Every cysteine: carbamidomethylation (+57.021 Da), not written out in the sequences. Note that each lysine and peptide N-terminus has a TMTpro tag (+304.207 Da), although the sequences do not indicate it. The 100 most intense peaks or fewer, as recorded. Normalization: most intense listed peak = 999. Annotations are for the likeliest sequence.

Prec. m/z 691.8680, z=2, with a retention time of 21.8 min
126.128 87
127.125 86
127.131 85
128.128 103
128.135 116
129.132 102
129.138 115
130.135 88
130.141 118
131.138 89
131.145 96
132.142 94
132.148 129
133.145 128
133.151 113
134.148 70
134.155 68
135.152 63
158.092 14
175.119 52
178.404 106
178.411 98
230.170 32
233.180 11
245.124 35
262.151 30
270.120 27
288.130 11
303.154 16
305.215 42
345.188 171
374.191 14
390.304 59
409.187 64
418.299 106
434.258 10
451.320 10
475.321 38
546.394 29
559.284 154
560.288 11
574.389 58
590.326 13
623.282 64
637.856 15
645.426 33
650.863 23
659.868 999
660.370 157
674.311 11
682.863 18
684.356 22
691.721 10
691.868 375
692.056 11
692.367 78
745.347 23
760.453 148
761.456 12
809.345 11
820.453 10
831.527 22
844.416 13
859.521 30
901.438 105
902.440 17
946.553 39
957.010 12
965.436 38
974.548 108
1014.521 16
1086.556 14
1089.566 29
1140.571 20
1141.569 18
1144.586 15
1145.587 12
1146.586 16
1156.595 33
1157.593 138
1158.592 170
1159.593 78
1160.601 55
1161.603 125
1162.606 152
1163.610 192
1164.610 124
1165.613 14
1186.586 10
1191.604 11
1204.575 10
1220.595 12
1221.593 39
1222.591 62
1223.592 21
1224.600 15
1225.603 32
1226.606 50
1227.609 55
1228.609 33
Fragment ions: 126.128: tag reporter; 127.125: tag reporter; 127.131: tag reporter; 128.128: tag reporter; 128.135: tag reporter; 129.132: tag reporter; 129.138: tag reporter; 130.135: tag reporter; 130.141: tag reporter; 131.138: tag reporter; 131.145: tag reporter; 132.142: tag reporter; 132.148: tag reporter; 133.145: tag reporter; 133.151: tag reporter; 134.148: tag reporter; 134.155: tag reporter; 135.152: tag reporter; 158.092: y1-NH3+; 175.119: y1+; 245.124: y2-NH3+; 262.151: y2+; 305.215: tag ion; 345.188: y3-CH4SO+; 390.304: a1+; 409.187: y3+; 418.299: b1+; 475.321: b2+; 546.394: a3+; 559.284: y5-CH4SO+; 560.288: y5-CH4SO+ M+1; 574.389: b3+; 623.282: y5+; 645.426: b4+; 659.868: prec-CH4SO++; 660.370: prec-CH4SO++ M+1; 674.311: y6-CH4SO+; 682.863: prec-H2O++; 691.868: prec++; 692.367: prec++ M+1; 745.347: y7-CH4SO+; 760.453: b5+; 761.456: b5+ M+1; 809.345: y7+; 831.527: a6+; 844.416: y8-CH4SO+; 859.521: b6+; 901.438: y9-CH4SO+; 902.440: y9-CH4SO+ M+1; 946.553: a7+; 965.436: y9+; 974.548: b7+
Best match: IGVADVDM(+15.99)SR, 99%
Modified residues: oxidation on M8; Formula: C51[13C]7H100N14[15N]2O20S; Calculated monoisotopic mass: 1381.7196 Da; From protein: SPRY domain-containing protein 4 (SPRYD4, Q8WW59); Order not shown by the fragments: none

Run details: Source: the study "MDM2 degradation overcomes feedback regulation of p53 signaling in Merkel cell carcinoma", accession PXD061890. This one is from Homo sapiens. Digestion enzyme: trypsin. Acquisition details: instrument Orbitrap Fusion Lumos, fragmentation HCD.